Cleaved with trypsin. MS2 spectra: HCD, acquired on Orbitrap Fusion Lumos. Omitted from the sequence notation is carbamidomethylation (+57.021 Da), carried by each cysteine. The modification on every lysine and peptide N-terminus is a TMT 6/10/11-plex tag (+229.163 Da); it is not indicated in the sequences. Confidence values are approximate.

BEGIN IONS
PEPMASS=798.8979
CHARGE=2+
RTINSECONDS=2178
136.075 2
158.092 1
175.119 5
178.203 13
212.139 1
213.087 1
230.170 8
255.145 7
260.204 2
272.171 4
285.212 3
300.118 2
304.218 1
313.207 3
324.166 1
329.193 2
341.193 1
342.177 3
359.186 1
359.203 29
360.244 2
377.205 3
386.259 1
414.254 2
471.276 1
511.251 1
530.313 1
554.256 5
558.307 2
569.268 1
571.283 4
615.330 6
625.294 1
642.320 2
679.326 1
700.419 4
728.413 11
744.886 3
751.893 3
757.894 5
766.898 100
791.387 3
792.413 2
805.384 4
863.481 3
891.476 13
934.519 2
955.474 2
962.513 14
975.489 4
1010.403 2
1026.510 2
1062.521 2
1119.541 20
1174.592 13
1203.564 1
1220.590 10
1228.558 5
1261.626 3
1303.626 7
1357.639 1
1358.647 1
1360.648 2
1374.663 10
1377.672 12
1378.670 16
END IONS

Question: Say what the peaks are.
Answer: {"y1 +R": 175.119, "y2 +P": 272.171, "y3 +S": 359.203, "y5 +PD": 571.283, "y6 +A": 642.320, "y7 +Y": 805.384, "y9 +GI": 975.489, "y10 +S": 1062.521, "y11 +G": 1119.541, "y12 +T": 1220.590, "b1 +M[Oxidation]": 377.205, "b5": 679.326, "b6 +I": 792.413, "b7 +Y": 955.474, "b8 +A": 1026.510, "y1-NH3": 158.092, "y2-NH3": 255.145, "y3-H2O": 341.193, "y3-NH3": 342.177, "y5-NH3": 554.256, "y6-NH3": 625.294, "y12-NH3": 1203.564, "b2-CH4SO": 414.254, "b3-CH4SO": 471.276, "b4-CH4SO": 558.307, "b5-CH4SO": 615.330, "b6-CH4SO": 728.413, "b7-CH4SO": 891.476, "b8-CH4SO": 962.513, "b10-CH4SO": 1174.592, "b11-CH4SO": 1261.626, "parent-CH4SO++": 766.898, "PDS internal": 300.118, "imm Y": 136.075, "tag ion": 230.170}

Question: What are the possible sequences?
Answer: M[Oxidation]TGSGIYAPDSPR (99%)

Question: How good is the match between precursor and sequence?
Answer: theoretical_mz=798.8981; error=-0.3 ppm.